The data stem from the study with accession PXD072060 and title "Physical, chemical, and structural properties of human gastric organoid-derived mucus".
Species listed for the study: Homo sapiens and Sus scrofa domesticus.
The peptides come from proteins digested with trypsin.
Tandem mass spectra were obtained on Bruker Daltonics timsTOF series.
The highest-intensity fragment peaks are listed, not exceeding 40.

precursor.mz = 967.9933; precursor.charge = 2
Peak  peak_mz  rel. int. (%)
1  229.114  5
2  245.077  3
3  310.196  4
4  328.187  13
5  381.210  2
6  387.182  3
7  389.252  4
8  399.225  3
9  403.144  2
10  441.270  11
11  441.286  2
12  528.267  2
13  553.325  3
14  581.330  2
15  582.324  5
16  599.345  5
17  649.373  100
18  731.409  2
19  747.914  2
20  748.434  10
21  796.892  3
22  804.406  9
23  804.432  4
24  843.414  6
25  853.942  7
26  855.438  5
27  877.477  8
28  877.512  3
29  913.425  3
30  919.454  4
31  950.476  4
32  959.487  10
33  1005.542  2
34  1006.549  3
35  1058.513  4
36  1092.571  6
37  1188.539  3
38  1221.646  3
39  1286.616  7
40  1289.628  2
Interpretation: VEVIGTDESQEVPYTIR - 99%
PTMs: none | Chemical formula: C84H135N21O31 | Calculated monoisotopic mass: 1933.9633 Da | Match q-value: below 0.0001
Peak assignments:
  649.373 y(5)
  328.187 b(3)
  441.270 b(4)
  748.434 y(6)
  959.487 prec-17^2
  804.406 y(14)^2
  877.477 y(7)
  853.942 y(15)^2
  1286.616 b(12)
  1092.571 y(9)
  843.414 b(8)
  599.345 b(6)
  229.114 b(2)
  1058.513 b(10)
  389.252 y(3)
  399.225 internal EVIG
  1006.549 y(8) isotope
  245.077 internal DE
  581.330 b(6)-18
  731.409 y(6)-17
  1005.542 y(8)